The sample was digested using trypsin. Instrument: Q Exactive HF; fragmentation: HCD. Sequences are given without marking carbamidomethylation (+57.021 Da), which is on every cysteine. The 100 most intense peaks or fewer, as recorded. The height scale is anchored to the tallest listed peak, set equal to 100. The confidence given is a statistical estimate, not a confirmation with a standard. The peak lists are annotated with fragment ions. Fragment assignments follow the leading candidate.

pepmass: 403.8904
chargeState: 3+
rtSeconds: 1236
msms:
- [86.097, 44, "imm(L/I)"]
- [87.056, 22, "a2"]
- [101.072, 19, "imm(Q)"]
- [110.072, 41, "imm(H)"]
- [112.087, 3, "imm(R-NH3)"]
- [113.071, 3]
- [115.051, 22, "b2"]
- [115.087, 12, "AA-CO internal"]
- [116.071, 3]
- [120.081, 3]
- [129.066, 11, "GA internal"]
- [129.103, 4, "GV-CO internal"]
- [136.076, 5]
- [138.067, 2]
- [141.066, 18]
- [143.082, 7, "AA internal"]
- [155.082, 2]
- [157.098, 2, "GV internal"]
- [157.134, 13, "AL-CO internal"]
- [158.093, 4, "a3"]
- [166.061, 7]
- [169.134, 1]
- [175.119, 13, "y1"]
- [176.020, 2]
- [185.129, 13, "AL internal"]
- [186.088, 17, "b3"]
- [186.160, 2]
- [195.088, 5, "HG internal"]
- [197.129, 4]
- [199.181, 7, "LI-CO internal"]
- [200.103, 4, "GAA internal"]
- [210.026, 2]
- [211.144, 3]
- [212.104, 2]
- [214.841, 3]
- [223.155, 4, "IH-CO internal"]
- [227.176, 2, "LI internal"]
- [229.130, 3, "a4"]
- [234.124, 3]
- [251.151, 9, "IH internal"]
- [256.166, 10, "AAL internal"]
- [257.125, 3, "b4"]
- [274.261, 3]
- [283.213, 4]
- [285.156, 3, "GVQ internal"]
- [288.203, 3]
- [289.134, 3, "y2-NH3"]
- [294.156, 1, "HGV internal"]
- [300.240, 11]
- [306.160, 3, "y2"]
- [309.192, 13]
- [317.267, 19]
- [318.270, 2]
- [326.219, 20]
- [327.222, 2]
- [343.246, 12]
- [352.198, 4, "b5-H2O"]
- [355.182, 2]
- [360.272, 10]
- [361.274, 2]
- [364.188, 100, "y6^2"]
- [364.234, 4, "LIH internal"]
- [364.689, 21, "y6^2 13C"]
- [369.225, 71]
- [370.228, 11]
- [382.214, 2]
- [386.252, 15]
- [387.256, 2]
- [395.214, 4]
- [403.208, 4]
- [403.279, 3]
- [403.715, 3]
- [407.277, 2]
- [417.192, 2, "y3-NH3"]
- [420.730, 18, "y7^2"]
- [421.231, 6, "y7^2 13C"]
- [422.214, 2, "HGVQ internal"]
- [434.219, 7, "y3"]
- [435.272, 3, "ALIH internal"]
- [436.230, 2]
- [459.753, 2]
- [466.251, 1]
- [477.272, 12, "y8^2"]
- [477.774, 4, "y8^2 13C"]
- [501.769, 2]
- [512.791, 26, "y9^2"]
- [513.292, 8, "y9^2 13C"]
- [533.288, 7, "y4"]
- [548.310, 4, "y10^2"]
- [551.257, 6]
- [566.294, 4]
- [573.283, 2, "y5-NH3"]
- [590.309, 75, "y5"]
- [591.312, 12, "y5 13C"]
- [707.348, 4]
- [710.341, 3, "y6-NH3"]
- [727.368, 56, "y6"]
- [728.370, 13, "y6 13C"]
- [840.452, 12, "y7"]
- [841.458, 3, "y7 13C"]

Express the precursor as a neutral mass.
Taking the proton mass 1.00728 off the m/z and then multiplying by 3 gives 1208.649 Da.

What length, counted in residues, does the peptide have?
The peptide is 12 residues long.

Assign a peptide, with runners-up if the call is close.
GGAALIHGVQMR (prob. 0.99)

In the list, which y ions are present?
y1, y2, y3, y4, y5, y6, y7, y8, y9 and y10.

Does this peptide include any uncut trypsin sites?
No missed sites.

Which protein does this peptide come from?
4-carboxymuconolactone decarboxylase (NITINOP_1443, A0A0S4KXQ1), residues 91 to 102.

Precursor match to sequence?
With a calculated m/z of 403.8889, the error comes to +3.8 ppm.